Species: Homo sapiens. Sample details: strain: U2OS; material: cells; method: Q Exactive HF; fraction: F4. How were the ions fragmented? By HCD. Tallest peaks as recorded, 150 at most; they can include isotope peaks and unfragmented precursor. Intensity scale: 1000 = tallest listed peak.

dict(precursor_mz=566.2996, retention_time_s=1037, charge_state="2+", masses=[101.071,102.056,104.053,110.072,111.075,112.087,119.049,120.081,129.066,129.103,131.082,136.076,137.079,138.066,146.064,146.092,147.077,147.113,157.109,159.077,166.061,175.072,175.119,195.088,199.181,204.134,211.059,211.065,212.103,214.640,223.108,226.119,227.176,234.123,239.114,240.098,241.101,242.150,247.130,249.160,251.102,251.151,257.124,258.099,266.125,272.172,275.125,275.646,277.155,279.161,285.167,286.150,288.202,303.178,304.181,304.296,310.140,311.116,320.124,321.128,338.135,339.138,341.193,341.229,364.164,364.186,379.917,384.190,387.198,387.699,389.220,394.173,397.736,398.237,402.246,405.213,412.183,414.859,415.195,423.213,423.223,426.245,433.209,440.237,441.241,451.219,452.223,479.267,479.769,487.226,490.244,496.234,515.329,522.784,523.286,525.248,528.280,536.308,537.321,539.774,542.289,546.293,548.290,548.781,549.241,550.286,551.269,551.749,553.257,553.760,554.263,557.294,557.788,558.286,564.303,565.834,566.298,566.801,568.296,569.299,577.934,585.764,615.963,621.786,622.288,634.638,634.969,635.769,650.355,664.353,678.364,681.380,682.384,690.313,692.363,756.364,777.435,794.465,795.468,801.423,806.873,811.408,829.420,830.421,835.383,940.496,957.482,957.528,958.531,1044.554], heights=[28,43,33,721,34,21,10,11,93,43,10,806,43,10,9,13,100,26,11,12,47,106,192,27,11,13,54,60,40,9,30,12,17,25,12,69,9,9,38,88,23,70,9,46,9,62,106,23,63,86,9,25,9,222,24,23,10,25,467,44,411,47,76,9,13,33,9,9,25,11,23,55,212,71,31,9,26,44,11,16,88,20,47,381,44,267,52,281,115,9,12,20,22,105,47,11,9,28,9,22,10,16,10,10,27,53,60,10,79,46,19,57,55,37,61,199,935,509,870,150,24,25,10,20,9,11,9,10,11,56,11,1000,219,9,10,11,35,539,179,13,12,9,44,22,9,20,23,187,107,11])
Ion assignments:
101.071,imm(Q)
110.072,imm(H)
111.075,imm(H) M+1
112.087,imm(R-NH3)
136.076,imm(Y)
137.079,imm(Y) M+1
147.077,a(2)
157.109,y(1)-H2O
175.072,b(2)
175.119,y(1)
199.181,LI-CO internal
223.108,SY-CO internal
227.176,LI internal
242.150,IQ internal
249.160,YL-CO internal
251.102,SY internal
266.125,QH internal
277.155,YL internal
285.167,y(2)-H2O
286.150,y(2)-NH3
303.178,y(2)
304.181,y(2) M+1
310.140,a(3)
320.124,b(3)-H2O
321.128,b(3)-H2O M+1
338.135,b(3)
339.138,b(3) M+1
341.193,y(5)^2
364.186,SYL internal
389.220,y(6)-NH3^2
397.736,y(6)^2
398.237,y(6)^2 M+1
423.213,y(3)-NH3
423.223,a(4)
433.209,b(4)-H2O
440.237,y(3)
441.241,y(3) M+1
451.219,b(4)
452.223,b(4) M+1
479.267,y(7)^2
479.769,y(7)^2 M+1
522.784,y(8)^2
523.286,y(8)^2 M+1
536.308,a(5)
546.293,b(5)-H2O
550.286,y(4)-H2O
551.269,y(4)-NH3
557.294,prec-H2O^2
557.788,prec-NH3^2
558.286,prec-NH3^2 M+1
564.303,b(5)
566.298,prec^2
566.801,prec^2 M+1
568.296,y(4)
569.299,y(4) M+1
664.353,y(5)-NH3
681.380,y(5)
682.384,y(5) M+1
692.363,b(6)
777.435,y(6)-NH3
794.465,y(6)
795.468,y(6) M+1
801.423,a(7)
811.408,b(7)-H2O
829.420,b(7)
830.421,b(7) M+1
940.496,y(7)-NH3
957.482,b(8)
957.528,y(7)
958.531,y(7) M+1
1044.554,y(8)
Call: SSYLIQHQR
Match confidence: confident
Also possible: none found
Modified residues: none
Calculated monoisotopic mass: 1130.5833 Da
Error: +1.2 ppm
Bonds covered: 8 of 8
Measured neutral mass: 1130.585 Da